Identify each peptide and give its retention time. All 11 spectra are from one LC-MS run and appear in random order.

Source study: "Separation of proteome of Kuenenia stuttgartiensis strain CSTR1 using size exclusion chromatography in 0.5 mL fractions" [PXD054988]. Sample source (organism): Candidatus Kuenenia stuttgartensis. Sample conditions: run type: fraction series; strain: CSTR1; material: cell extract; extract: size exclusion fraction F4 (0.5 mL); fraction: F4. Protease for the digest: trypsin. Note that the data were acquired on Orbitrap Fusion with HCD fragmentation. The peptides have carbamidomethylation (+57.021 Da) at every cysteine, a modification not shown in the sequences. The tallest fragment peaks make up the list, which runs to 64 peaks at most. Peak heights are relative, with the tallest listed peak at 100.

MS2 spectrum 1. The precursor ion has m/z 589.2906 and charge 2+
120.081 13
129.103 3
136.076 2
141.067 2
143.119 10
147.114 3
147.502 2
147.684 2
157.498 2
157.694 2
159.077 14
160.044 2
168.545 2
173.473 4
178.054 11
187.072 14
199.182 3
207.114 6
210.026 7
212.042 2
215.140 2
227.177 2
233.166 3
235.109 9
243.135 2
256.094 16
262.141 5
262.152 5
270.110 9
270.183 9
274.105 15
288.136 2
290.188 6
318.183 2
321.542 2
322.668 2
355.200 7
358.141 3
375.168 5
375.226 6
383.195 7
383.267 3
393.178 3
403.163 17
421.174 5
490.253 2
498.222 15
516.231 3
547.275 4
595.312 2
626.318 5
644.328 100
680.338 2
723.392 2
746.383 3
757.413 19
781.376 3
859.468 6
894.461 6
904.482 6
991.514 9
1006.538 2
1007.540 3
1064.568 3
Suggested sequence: DASFIPGDIDK
Estimated probability: 0.99
Marked peaks: 120.081 [imm(F)], 129.103 [y1-H2O], 147.114 [y1], 159.077 [a2], 187.072 [b2], 207.114 [internal-SF-CO], 235.109 [internal-SF], 256.094 [b3-H2O], 262.141 [y2], 270.110 [internal-PGD], 274.105 [b3], 322.668 [y6^2], 375.226 [y3], 383.195 [internal-IPGD], 393.178 [a4], 403.163 [b4-H2O], 421.174 [b4], 490.253 [y4], 498.222 [internal-PGDID], 547.275 [y5], 626.318 [y6-H2O], 644.328 [y6], 757.413 [y7], 904.482 [y8], 991.514 [y9]
Eluted at 24.8 min

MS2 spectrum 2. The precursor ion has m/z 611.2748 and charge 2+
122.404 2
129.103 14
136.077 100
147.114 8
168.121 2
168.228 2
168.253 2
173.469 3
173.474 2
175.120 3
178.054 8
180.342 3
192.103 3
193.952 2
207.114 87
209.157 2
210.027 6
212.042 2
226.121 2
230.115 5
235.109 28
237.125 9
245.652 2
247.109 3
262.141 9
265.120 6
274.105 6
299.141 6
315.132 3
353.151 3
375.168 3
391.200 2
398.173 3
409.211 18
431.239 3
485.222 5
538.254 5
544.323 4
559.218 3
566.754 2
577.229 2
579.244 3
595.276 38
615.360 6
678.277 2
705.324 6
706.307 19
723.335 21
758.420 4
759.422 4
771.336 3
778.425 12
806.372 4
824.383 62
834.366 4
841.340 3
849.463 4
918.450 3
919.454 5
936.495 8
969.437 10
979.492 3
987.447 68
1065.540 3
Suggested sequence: AYYTQGEFDK
Estimated probability: 0.99
Marked peaks: 129.103 [y1-H2O], 136.077 [imm(Y)], 147.114 [y1], 207.114 [a2], 230.115 [internal-TQ], 235.109 [b2], 237.125 [internal-YT-CO], 247.109 [internal-YT-H2O], 262.141 [y2], 265.120 [internal-YT], 315.132 [internal-QGE], 391.200 [y3-H2O], 398.173 [b3], 409.211 [y3], 485.222 [y8-H2O^2], 538.254 [y4], 566.754 [y9-H2O^2], 595.276 [y5], 705.324 [y6-H2O], 706.307 [y6-NH3], 723.335 [y6], 806.372 [y7-H2O], 824.383 [y7], 969.437 [y8-H2O], 987.447 [y8]
Eluted at 18.8 min

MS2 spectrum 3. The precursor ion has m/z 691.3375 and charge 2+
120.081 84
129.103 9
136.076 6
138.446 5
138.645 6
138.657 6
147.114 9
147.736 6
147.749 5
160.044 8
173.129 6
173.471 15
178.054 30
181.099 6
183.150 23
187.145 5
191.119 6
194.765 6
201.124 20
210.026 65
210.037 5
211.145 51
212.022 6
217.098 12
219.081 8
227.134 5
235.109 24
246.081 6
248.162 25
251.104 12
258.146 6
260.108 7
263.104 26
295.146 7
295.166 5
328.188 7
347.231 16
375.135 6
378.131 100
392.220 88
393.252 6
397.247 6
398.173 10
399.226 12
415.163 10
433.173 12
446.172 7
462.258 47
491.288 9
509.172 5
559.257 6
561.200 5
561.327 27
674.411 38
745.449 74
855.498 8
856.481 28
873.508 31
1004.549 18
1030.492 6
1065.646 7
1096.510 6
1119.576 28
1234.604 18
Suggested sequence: FDDMQALVDVTK
Estimated probability: 0.99
Marked peaks: 120.081 [imm(F)], 129.103 [y1-H2O], 147.114 [y1], 173.129 [internal-VT-CO], 201.124 [internal-VT], 235.109 [a2], 248.162 [y2], 260.108 [internal-MQ], 263.104 [b2], 328.188 [internal-LVD], 347.231 [y3], 375.135 [internal-DMQ], 378.131 [b3], 399.226 [internal-ALVD], 446.172 [internal-DMQA], 462.258 [y4], 509.172 [b4], 561.327 [y5], 674.411 [y6], 745.449 [y7], 855.498 [y8-H2O], 856.481 [y8-NH3], 873.508 [y8], 1004.549 [y9], 1119.576 [y10], 1234.604 [y11]
Eluted at 27.8 min

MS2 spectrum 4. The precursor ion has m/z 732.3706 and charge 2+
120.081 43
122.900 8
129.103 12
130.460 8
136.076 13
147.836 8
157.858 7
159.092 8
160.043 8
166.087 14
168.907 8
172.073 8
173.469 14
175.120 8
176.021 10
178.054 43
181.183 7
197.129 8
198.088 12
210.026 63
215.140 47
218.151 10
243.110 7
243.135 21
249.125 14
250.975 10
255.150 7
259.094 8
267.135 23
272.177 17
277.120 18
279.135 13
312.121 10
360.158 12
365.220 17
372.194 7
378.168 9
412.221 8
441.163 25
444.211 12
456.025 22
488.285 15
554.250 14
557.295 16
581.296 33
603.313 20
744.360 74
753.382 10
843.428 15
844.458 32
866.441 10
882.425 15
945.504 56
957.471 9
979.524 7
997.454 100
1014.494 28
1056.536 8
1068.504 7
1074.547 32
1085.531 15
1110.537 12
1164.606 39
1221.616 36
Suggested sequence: EIFETIQDALER
Estimated probability: 0.99
Marked peaks: 120.081 [imm(F)], 175.120 [y1], 215.140 [a2], 243.135 [b2], 360.158 [internal-FET-H2O], 372.194 [b3-H2O], 378.168 [internal-FET], 488.285 [y4], 603.313 [y5], 843.428 [b7-H2O], 844.458 [y7], 945.504 [y8], 1056.536 [y9-H2O], 1074.547 [y9], 1221.616 [y10]
Eluted at 31.6 min

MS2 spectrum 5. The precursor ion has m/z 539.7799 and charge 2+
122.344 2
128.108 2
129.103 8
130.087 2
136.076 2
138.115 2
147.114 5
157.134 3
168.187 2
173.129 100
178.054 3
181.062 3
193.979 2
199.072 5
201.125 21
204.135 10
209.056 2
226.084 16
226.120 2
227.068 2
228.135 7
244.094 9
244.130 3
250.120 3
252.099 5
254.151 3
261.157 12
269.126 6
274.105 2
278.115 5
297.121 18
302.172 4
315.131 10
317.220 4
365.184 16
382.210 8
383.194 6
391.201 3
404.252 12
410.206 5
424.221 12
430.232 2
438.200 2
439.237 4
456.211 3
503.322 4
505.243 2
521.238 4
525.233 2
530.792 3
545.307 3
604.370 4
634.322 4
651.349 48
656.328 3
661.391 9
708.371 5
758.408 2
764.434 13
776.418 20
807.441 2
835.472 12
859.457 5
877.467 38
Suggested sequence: ENAILNYNK
Estimated probability: 0.99
Marked peaks: 129.103 [y1-H2O], 130.087 [y1-NH3], 136.076 [imm(Y)], 147.114 [y1], 226.084 [b2-H2O], 227.068 [b2-NH3], 244.094 [b2], 244.130 [y2-NH3], 261.157 [y2], 297.121 [b3-H2O], 315.131 [b3], 391.201 [internal-LNY], 410.206 [b4-H2O], 424.221 [y3], 505.243 [internal-LNYN], 521.238 [y4-NH3], 634.322 [y5-NH3], 651.349 [y5], 764.434 [y6], 835.472 [y7]
Likely interfering peptide: SITNGTVSIGK/2 at m/z 538.80, with 201.125 [b2], 204.135 [y2], 302.172 [b3], 317.220 [y3], 404.252 [y4], 503.322 [y5], 604.370 [y6], 661.391 [y7]
Eluted at 18.6 min

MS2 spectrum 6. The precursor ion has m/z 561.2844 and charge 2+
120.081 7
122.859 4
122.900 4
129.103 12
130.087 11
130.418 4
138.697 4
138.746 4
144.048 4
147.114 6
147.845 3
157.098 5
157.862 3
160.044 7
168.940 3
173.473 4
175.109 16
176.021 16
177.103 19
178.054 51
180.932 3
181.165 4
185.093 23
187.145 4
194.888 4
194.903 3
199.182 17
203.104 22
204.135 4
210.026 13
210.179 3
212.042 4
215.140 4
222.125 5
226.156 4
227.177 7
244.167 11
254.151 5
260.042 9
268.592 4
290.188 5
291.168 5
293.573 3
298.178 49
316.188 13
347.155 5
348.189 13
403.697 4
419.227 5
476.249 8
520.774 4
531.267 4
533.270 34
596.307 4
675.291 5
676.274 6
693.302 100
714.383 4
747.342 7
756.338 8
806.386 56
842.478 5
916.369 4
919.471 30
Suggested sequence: TTLICGGAGSGK
Estimated probability: 0.99
Marked peaks: 129.103 [y1-H2O], 130.087 [y1-NH3], 147.114 [y1], 175.109 [a2], 185.093 [b2-H2O], 187.145 [internal-TL-CO], 199.182 [internal-LI-CO], 203.104 [b2], 204.135 [y2], 215.140 [internal-TL], 227.177 [internal-LI], 291.168 [y3], 298.178 [b3-H2O], 316.188 [b3], 347.155 [y8^2], 348.189 [y4], 403.697 [y9^2], 419.227 [y5], 476.249 [y6], 533.270 [y7], 675.291 [y8-H2O], 676.274 [y8-NH3], 693.302 [y8], 806.386 [y9], 919.471 [y10]
Eluted at 15.9 min

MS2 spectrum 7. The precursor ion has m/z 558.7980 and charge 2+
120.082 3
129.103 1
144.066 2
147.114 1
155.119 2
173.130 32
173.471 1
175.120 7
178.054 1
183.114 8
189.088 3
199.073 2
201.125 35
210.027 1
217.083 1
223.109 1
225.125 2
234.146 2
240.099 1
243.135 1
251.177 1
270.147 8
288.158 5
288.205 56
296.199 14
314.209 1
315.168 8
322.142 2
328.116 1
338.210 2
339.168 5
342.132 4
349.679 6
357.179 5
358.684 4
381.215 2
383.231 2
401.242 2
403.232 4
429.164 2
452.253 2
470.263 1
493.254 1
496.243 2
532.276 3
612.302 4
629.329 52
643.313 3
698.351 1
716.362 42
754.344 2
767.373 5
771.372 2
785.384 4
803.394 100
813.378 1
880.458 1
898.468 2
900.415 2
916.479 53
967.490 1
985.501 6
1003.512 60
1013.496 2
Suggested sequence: ISLSSPEDIR
Estimated probability: 0.99
Marked peaks: 173.130 [a2], 175.120 [y1], 183.114 [b2-H2O], 201.125 [b2], 270.147 [internal-SLS-H2O], 288.158 [internal-SLS], 288.205 [y2], 296.199 [b3-H2O], 314.209 [b3], 315.168 [y5^2], 342.132 [internal-PED], 349.679 [y6-H2O^2], 358.684 [y6^2], 383.231 [b4-H2O], 401.242 [b4], 403.232 [y3], 429.164 [internal-SPED], 470.263 [b5-H2O], 493.254 [y9-H2O^2], 532.276 [y4], 612.302 [y5-NH3], 629.329 [y5], 698.351 [y6-H2O], 716.362 [y6], 785.384 [y7-H2O], 803.394 [y7], 898.468 [y8-H2O], 916.479 [y8], 985.501 [y9-H2O], 1003.512 [y9]
Eluted at 21.3 min

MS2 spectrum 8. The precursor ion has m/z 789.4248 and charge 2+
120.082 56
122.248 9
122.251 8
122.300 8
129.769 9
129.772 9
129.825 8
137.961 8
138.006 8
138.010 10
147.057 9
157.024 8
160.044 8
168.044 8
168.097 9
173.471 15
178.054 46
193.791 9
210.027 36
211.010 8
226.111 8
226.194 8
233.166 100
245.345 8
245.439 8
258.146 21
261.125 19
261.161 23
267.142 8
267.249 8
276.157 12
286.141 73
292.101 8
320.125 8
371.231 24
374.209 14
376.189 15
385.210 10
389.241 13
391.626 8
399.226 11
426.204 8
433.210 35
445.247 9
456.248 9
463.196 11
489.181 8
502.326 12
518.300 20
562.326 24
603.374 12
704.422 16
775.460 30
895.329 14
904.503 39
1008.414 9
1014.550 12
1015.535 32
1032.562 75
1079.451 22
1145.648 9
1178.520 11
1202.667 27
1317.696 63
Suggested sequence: FIDGIQEATTLIEK
Estimated probability: 0.99
Marked peaks: 120.082 [imm(F)], 233.166 [a2], 258.146 [y2-H2O], 261.161 [b2], 276.157 [y2], 286.141 [internal-IDG], 371.231 [y3-H2O], 376.189 [b3], 389.241 [y3], 399.226 [internal-IDGI], 433.210 [b4], 502.326 [y4], 603.374 [y5], 704.422 [y6], 775.460 [y7], 904.503 [y8], 1014.550 [y9-H2O], 1015.535 [y9-NH3], 1032.562 [y9], 1145.648 [y10], 1202.667 [y11], 1317.696 [y12]
Eluted at 29.9 min

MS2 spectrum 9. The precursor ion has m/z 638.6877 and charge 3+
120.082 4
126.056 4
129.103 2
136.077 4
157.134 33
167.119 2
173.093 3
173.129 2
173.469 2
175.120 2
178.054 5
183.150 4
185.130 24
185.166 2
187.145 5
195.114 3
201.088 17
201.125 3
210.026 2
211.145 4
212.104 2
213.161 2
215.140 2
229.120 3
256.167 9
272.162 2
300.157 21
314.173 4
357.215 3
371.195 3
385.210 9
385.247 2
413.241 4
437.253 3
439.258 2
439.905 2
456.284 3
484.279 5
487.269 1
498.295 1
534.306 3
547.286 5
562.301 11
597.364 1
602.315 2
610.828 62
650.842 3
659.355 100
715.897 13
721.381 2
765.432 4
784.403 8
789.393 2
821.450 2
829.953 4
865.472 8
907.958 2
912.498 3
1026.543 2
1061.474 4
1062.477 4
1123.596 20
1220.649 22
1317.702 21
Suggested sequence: ALAEVLPPPNKFPYTTR
Estimated probability: 0.99
Marked peaks: 120.082 [imm(F)], 136.077 [imm(Y)], 157.134 [a2], 167.119 [b2-H2O], 173.093 [internal-AE-CO], 175.120 [y1], 183.150 [internal-LP-CO], 185.130 [b2], 185.166 [internal-VL-CO], 195.114 [internal-PP], 201.088 [internal-AE], 201.125 [internal-EV-CO], 211.145 [internal-LP], 212.104 [internal-PN], 213.161 [internal-VL], 229.120 [internal-EV], 256.167 [b3], 300.157 [internal-AEV], 314.173 [internal-LAE], 357.215 [a4], 385.210 [b4], 413.241 [internal-LAEV], 437.253 [internal-PPNK], 439.258 [internal-EVLP], 456.284 [a5], 484.279 [b5], 487.269 [internal-PNKF], 534.306 [internal-PPPNK], 562.301 [y9^2], 597.364 [b6], 602.315 [y10-NH3^2], 610.828 [y10^2], 650.842 [y11-NH3^2], 659.355 [y11^2], 715.897 [y12^2], 765.432 [y13^2], 784.403 [y6], 829.953 [y14^2], 865.472 [y15^2], 912.498 [y7], 1026.543 [y8], 1123.596 [y9], 1220.649 [y10], 1317.702 [y11]
Eluted at 25.3 min

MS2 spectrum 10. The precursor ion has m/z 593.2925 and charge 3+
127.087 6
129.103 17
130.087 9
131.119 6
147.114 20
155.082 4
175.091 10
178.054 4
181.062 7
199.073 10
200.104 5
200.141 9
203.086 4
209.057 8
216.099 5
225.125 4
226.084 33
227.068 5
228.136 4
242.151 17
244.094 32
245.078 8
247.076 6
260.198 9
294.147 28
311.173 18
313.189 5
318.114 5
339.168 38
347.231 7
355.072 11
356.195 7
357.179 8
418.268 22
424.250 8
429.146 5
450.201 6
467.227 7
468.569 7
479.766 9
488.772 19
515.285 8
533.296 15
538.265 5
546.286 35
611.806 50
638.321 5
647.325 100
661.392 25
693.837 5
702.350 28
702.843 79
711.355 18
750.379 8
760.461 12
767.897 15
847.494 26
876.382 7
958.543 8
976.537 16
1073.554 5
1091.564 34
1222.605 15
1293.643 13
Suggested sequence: ENLQAMDESVKDASLK
Estimated probability: 0.99
Marked peaks: 129.103 [y1-H2O], 130.087 [y1-NH3], 147.114 [y1], 175.091 [internal-AM-CO], 200.104 [internal-QA], 200.141 [internal-NL-CO], 203.086 [internal-AM], 216.099 [a2], 226.084 [b2-H2O], 227.068 [b2-NH3], 228.136 [internal-NL], 242.151 [internal-LQ], 244.094 [b2], 245.078 [internal-DE], 247.076 [internal-MD], 260.198 [y2], 313.189 [internal-LQA], 318.114 [internal-AMD], 339.168 [b3-H2O], 347.231 [y3], 356.195 [internal-NLQ], 357.179 [b3], 418.268 [y4], 424.250 [y8^2], 467.227 [b4-H2O], 479.766 [y9-H2O^2], 488.772 [y9^2], 515.285 [y5-H2O], 533.296 [y5], 538.265 [b5-H2O], 546.286 [y10^2], 611.806 [y11^2], 638.321 [y12-H2O^2], 647.325 [y12^2], 661.392 [y6], 702.350 [y13-H2O^2], 702.843 [y13-NH3^2], 711.355 [y13^2], 760.461 [y7], 767.897 [y14^2], 847.494 [y8], 976.537 [y9], 1073.554 [y10-H2O], 1091.564 [y10], 1222.605 [y11], 1293.643 [y12]
Eluted at 21.1 min

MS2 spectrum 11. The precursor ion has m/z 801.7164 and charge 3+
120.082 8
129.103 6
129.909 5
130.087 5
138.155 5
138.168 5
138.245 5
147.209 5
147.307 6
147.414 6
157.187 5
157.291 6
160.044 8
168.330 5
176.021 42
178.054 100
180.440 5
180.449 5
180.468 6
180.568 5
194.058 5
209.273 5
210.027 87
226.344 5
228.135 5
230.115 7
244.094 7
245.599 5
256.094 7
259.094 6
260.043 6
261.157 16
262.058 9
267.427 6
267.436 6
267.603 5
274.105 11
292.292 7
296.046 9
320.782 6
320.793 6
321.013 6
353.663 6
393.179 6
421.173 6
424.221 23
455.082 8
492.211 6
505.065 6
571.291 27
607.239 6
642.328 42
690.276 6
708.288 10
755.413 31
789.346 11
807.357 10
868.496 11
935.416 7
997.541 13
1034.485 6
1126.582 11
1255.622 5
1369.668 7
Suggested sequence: ASDFADTVQVNEEELIAFYNK
Estimated probability: 0.99
Marked peaks: 120.082 [imm(F)], 129.103 [y1-H2O], 130.087 [y1-NH3], 256.094 [b3-H2O], 261.157 [y2], 274.105 [b3], 393.179 [a4], 421.173 [b4], 424.221 [y3], 492.211 [b5], 571.291 [y4], 607.239 [b6], 642.328 [y5], 690.276 [b7-H2O], 708.288 [b7], 755.413 [y6], 789.346 [b8-H2O], 807.357 [b8], 868.496 [y7], 935.416 [b9], 997.541 [y8], 1034.485 [b10], 1126.582 [y9], 1255.622 [y10], 1369.668 [y11]
Eluted at 33.8 min